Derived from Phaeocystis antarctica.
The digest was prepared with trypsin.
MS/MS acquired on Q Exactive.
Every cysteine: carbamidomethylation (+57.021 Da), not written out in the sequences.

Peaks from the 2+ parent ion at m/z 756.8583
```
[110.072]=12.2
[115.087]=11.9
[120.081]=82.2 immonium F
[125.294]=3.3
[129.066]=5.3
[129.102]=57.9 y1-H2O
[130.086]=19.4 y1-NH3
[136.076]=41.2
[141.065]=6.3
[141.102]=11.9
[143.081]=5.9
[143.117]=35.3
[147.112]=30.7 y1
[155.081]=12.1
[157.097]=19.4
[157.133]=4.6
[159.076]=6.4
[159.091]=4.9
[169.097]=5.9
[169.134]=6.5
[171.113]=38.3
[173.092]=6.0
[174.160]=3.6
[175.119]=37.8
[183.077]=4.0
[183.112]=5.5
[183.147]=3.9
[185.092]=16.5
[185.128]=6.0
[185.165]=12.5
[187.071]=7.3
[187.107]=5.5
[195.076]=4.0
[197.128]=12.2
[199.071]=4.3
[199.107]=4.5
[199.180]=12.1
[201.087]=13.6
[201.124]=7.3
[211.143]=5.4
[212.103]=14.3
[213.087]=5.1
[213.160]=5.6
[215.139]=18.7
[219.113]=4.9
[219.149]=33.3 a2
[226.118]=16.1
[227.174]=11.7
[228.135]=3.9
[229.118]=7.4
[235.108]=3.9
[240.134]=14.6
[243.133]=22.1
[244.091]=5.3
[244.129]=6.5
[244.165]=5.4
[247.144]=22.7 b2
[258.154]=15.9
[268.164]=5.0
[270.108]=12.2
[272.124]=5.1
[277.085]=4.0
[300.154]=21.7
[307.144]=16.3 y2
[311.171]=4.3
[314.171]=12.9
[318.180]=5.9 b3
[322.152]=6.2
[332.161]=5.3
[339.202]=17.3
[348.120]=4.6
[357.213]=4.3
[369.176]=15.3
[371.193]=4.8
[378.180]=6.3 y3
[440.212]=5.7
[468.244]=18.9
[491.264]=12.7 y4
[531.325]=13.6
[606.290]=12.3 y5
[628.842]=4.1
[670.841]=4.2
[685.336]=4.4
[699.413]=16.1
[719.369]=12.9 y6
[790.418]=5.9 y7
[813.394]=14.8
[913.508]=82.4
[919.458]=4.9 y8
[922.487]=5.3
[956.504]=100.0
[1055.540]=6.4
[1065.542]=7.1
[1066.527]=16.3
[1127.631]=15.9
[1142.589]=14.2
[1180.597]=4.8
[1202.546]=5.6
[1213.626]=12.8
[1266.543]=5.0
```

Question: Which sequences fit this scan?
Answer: VFAEM(ox)EALDLACK
ID confidence: confident

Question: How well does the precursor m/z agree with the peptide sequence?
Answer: The error is +1.4 ppm, given a calculated m/z of 756.8573.